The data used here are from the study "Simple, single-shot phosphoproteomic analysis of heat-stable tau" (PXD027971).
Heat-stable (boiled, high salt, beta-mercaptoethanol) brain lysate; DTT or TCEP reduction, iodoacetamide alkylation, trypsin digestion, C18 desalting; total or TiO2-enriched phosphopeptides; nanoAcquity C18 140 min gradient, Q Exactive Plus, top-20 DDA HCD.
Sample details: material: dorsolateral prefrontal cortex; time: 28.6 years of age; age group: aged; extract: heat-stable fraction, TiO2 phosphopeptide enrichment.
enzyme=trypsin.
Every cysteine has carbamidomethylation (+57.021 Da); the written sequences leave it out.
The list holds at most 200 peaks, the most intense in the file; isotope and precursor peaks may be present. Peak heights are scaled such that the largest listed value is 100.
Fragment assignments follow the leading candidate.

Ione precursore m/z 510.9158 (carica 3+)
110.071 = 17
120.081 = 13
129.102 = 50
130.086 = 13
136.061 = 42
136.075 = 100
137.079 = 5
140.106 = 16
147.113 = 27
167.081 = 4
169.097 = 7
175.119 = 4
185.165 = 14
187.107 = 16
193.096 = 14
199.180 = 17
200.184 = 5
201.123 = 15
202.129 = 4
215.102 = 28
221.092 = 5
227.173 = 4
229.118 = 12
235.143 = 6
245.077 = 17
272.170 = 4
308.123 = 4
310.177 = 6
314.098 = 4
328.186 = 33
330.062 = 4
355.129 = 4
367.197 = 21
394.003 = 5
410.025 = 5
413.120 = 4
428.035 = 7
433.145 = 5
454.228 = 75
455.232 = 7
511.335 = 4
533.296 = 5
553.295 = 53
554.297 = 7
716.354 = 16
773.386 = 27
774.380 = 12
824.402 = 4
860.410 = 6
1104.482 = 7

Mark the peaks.
| m/z | ion |
|---|---|
| 147.113 | y1+ +K |
| 310.177 | y2+ +Y |
| 367.197 | y3+ +G |
| 454.228 | y4+ +S |
| 553.295 | y5+ +V |
| 716.354 | y6+ +Y |
| 773.386 | y7+ +G |
| 860.410 | y8+ +S |
| 1104.482 | y10+ +DE |
| 215.102 | b2+ +VD |
| 328.186 | b3+ +L |
| 129.102 | y1-H2O+ |
| 130.086 | y1-NH3+ |
| 187.107 | a2+ |
| 193.096 | internal-GY-CO |
| 201.123 | internal-DL-CO |
| 221.092 | internal-GY |
| 229.118 | internal-DL |
| 245.077 | internal-DE |
| 308.123 | internal-SGY |
| 136.075 | imm Y |
| 137.079 | imm Y iso1 |
| 455.232 | y4+ iso1 |
| 554.297 | y5+ iso1 |

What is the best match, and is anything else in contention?
1. VDLVDESGYVSGYK: 0.99

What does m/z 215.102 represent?
Identity of m/z 215.102: b2+ - the first 2 residues (VD), charge 1+.

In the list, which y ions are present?
y1, y2, y3, y4, y5, y6, y7, y8 and y10.

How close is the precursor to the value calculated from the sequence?
The theoretical m/z is 510.9156, which gives an error of +0.4 ppm.

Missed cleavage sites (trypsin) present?
None.